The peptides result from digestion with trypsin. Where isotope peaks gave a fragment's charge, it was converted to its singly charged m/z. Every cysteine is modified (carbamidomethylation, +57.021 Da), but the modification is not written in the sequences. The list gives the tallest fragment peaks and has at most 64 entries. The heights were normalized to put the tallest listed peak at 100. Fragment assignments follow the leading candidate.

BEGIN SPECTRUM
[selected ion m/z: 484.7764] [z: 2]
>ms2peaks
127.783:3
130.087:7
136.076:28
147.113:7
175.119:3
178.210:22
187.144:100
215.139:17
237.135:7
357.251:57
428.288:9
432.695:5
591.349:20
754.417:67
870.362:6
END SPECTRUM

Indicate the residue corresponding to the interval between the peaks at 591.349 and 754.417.
Spacing 163.068 -> tyrosine (Y), residue mass 163.063.

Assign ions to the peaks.
147.113 y1+ | 357.251 y3+ | 428.288 y4+ | 591.349 y5+ | 754.417 y6+ | 215.139 b2+ | 130.087 y1-NH3+ | 187.144 a2+ | 136.076 immonium Y

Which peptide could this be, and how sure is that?
TLYYAPLK
Chance of being right: 99%